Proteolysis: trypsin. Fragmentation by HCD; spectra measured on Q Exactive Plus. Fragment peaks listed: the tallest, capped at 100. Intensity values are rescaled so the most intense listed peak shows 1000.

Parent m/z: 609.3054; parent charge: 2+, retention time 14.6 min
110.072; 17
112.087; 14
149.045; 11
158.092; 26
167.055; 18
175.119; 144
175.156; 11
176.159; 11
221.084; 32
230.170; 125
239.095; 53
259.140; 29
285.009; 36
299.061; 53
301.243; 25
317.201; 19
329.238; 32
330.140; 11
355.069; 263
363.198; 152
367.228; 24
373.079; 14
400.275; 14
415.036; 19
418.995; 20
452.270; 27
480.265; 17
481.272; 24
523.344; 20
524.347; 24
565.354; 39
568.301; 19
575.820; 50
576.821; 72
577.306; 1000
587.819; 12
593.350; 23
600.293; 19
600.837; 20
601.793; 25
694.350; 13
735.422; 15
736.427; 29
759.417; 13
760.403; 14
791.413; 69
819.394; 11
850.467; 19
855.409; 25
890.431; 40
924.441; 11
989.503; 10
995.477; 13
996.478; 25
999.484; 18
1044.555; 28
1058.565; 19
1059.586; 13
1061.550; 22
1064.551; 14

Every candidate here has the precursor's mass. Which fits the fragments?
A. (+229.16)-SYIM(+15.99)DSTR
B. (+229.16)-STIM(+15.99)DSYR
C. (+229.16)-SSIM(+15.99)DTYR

A - (+229.16)-SYIM(+15.99)DSTR. Totals of matched b and y ions: 6 for A, 2 for B and 2 for C.

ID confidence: very high
Interpreted peaks:
y(1)	175.12
y(3)	363.20
b(1)	317.20
b(2)	480.27
b(3)	593.35
b(5)	855.41
y(1)-NH3	158.09
y(2)-NH3	259.14
b(5)-CH4SO	791.41
a(2)	452.27
a(3)	565.35
precursor-CH4SO 2+	577.31
precursor-H2O 2+	600.29
Imm-R-NH3	112.09
tag ion	230.17